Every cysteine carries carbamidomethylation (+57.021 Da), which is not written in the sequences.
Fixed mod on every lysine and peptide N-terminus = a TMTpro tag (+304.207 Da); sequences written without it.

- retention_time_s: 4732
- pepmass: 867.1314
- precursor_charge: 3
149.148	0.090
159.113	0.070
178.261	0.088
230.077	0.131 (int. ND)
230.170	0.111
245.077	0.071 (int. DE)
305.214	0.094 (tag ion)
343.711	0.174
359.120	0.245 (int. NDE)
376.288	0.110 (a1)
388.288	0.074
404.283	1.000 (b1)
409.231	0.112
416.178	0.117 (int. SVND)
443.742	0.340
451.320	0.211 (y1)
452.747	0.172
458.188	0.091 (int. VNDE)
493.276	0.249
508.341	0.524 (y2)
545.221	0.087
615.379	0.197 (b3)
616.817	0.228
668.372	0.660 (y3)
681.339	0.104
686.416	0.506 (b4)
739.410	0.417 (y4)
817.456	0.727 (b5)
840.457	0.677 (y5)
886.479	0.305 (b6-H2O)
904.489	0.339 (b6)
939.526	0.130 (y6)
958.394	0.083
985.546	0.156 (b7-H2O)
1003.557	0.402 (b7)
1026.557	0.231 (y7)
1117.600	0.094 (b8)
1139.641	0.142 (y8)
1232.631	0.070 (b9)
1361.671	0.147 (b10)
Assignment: VPNAMSVNDEVLSVTACGK - 99%
PTMs: only the fixed ones
Formula: C98[13C]14H189N25[15N]4O36S2
Backbone bonds with an ion: 17 of 18
Protein match: Murinoglobulin-1 (Mug1, P28665)
Residues: 235-253
Stretches of unproven order: P2-N3

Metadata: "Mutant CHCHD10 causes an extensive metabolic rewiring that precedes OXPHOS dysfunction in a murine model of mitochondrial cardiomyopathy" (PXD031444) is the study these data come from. Sampled organism(s): Mus musculus. Conditions of this sample: material: heart. Digestion of the proteins employed trypsin. Spectra from Orbitrap Fusion Lumos, fragmentation method HCD.